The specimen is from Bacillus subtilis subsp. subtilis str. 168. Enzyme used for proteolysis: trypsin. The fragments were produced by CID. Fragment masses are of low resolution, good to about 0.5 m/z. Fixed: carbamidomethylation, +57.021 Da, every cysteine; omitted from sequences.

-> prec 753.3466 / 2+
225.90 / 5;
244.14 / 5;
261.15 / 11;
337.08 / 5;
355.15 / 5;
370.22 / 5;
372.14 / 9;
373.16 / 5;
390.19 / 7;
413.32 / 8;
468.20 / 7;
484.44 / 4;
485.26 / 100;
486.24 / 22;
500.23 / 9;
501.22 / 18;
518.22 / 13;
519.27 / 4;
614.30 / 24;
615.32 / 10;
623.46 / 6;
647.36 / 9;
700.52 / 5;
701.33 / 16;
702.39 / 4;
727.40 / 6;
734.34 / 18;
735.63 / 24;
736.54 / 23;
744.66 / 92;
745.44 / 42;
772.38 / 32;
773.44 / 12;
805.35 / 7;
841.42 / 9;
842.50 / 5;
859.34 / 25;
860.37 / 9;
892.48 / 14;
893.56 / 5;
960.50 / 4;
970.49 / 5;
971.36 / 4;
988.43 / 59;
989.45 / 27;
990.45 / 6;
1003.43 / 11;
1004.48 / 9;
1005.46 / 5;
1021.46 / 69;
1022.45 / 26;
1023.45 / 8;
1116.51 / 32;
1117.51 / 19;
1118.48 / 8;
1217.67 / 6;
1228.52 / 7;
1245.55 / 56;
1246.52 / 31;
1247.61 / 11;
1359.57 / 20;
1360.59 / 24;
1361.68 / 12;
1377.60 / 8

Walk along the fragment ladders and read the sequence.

Precursor m/z = 753.3466, charge = 2+, neutral mass = 1504.679 Da.

Take water plus a proton (19.018) as the start and read the y series from the C-terminus:
y2 261.15: +242.13 = a gap, perhaps E + L/I, or K/Q + N
y3 390.19: +129.04 = E
y4 518.22: +128.03 = K/Q
y5 647.36: +129.14 = E
y6 734.34: +86.98 = S
y7 805.35: +71.01 = A
y8 892.48: +87.13 = S
y9 1021.46: +128.98 = E
What is left from the last y ion to MH+: 484.23 = a gap of unknown composition

For the b series, read from the N-terminus and start from a proton (1.007):
b(n) 370.22: +369.21 = a gap of unknown composition
b(n) 485.26: +115.04 = D
b(n) 614.30: +129.04 = E
b(n) 701.33: +87.03 = S
b(n) 772.38: +71.05 = A
b(n) 859.34: +86.96 = S
b(n) 988.43: +129.09 = E
b(n) 1116.51: +128.08 = K/Q
b(n) 1245.55: +129.04 = E
b(n) 1359.57: +114.02 = N
Subtracting water and the last b ion from MH+: 128.11 = K/Q

From these steps alone: [369.21 Da]DESASE(K/Q)EN(K/Q).

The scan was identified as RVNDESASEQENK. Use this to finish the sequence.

RVN weighs 369.212, for the gap of 369.21.
Total: 1504.675 Da calculated, 1504.679 Da from the precursor.

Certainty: 99%
Fragment matches:
261.15 → y2
390.19 → y3
518.22 → y4
647.36 → y5
734.34 → y6
805.35 → y7
892.48 → y8
1021.46 → y9
370.22 → b3
485.26 → b4
614.30 → b5
701.33 → b6
772.38 → b7
859.34 → b8
988.43 → b9
1116.51 → b10
1245.55 → b11
623.46 → b11++
1359.57 → b12
244.14 → y2-NH3
372.14 → y3-H2O
500.23 → y4-H2O
501.22 → y4-NH3
1003.43 → y9-H2O
468.20 → b4-NH3
841.42 → b8-H2O
970.49 → b9-H2O
1228.52 → b11-NH3
960.50 → a9
744.66 → precursor-H2O++
486.24 → b4 isotope
519.27 → y4 isotope
615.32 → b5 isotope
702.39 → b6 isotope
773.44 → b7 isotope
860.37 → b8 isotope
893.56 → y8 isotope
989.45 → b9 isotope
1004.48 → y9-H2O isotope
1022.45 → y9 isotope
1117.51 → b10 isotope
1246.52 → b11 isotope